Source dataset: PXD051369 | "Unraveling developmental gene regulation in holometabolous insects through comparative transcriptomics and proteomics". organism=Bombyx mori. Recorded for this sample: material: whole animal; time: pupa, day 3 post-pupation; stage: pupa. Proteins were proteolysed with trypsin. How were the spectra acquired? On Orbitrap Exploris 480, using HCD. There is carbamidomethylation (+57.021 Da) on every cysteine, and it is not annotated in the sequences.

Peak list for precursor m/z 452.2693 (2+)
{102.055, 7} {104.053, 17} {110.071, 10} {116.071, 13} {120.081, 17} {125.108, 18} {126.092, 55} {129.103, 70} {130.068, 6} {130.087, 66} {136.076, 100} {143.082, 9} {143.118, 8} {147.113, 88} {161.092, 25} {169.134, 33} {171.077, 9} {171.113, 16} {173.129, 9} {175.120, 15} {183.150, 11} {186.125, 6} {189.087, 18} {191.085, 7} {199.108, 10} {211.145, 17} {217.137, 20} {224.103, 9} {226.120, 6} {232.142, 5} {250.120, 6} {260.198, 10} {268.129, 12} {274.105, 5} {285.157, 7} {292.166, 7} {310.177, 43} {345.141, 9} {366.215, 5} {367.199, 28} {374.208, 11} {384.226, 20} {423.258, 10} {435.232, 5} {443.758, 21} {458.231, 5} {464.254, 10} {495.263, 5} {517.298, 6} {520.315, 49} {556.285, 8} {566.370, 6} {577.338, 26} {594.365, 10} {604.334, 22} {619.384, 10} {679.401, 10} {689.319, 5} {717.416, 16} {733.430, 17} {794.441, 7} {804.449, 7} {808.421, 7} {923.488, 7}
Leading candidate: [+42.0106]-KNVPLYK
ID confidence: 90%
Modifications: acetylation on the N-terminus
Molecular formula: C43H70N10O11
Share of listed intensity explained: 59%
Fragment assignments:
129.103	y1-H2O
130.087	y1-NH3
136.076	immonium Y
143.118	a1
147.113	y1
171.113	b1
183.150	int PL-CO
211.145	int PL
268.129	b2-NH3
285.157	b2
292.166	y2-H2O
310.177	y2
366.215	b3-H2O
367.199	b3-NH3
374.208	int PLY
384.226	b3
423.258	y3
443.758	precursor-NH3²⁺
464.254	b4-NH3
520.315	y4
566.370	a5
577.338	b5-NH3
594.365	b5
619.384	y5
733.430	y6